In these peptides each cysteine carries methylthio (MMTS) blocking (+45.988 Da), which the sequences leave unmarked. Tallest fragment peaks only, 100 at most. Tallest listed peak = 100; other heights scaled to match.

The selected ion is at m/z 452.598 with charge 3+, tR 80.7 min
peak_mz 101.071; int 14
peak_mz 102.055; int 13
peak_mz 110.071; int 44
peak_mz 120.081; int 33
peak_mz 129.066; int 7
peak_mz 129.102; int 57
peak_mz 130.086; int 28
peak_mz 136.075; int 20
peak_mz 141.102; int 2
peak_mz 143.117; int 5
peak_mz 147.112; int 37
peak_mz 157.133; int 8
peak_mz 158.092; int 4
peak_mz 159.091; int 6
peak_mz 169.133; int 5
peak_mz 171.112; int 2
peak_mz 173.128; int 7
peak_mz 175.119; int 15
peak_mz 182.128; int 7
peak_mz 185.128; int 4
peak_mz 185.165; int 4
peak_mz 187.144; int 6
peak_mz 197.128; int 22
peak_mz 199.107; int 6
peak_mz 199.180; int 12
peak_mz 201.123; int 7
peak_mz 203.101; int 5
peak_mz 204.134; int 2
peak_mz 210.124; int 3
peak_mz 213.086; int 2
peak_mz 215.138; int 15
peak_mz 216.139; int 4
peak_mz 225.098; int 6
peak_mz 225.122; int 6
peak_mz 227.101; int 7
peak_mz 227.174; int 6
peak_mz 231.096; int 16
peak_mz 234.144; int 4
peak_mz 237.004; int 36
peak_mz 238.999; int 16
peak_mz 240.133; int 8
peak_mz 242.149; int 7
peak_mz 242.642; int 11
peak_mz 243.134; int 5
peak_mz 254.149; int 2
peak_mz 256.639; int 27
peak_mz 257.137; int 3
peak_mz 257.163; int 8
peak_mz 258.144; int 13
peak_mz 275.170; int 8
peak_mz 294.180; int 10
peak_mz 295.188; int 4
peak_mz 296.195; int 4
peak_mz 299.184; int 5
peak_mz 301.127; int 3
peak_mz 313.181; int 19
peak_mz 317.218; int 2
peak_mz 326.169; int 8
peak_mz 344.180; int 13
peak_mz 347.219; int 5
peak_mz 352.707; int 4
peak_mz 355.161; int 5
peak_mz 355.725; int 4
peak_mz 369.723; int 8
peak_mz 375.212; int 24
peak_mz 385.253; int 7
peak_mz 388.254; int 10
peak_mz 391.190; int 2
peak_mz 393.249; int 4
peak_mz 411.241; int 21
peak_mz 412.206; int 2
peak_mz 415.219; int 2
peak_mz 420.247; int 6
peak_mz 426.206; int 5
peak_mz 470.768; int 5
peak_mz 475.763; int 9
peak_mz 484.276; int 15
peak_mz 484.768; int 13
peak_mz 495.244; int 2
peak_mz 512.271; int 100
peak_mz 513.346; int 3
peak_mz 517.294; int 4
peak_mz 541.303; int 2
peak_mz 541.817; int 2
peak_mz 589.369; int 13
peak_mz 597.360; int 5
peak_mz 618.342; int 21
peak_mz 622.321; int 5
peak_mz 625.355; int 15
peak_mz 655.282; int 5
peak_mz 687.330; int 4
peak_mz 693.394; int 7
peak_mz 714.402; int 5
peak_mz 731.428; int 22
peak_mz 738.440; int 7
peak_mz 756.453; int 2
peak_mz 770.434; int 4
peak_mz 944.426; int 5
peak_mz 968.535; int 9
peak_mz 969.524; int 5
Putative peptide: RFAHILTELQK (prob. 99%)
Molecular formula: C62H102N18O16
Calculated monoisotopic mass: 1354.7721 Da
Share of listed intensity explained: 68%
Bond coverage: 8 of 10
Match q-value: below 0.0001
Precursor neutral mass: 1354.772 Da
Residues the ladder does not order: R1-A3
Ions assigned: imm(Q) 101.071 | imm(E) 102.055 | imm(H) 110.071 | imm(F) 120.081 | y1-H2O+ 129.102 | y1-NH3+ 130.086 | y1+ 147.112 | internal-LT-CO 187.144 | internal-LT-H2O 197.128 | internal-IL-CO 199.180 | internal-TE-CO 203.101 | internal-TE-H2O 213.086 | internal-LT 215.138 | internal-LT M+1 216.139 | internal-EL-H2O 225.122 | internal-IL 227.174 | internal-TE 231.096 | internal-LQ 242.149 | internal-EL 243.134 | b4++ 256.639 | y2-NH3+ 258.144 | y2+ 275.170 | b5++ 313.181 | internal-LTE-H2O 326.169 | internal-LTE 344.180 | a3+ 347.219 | b6++ 369.723 | b3+ 375.212 | y3+ 388.254 | b7-H2O++ 411.241 | b7++ 420.247 | b8-H2O++ 475.763 | a4+ 484.276 | b8++ 484.768 | b4-NH3+ 495.244 | b4+ 512.271 | y4+ 517.294 | a5+ 597.360 | y5+ 618.342 | b5+ 625.355 | y6-NH3+ 714.402 | y6+ 731.428 | b6+ 738.440 | b8+ 968.535

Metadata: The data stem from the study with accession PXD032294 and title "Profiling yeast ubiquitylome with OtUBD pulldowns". The analysed material came from Saccharomyces cerevisiae. Sample conditions: material: whole cell lysate, affinity pulldown eluate; medium: YPD; time: mid-exponential phase. Proteolysis: trypsin. MS used: Q Exactive.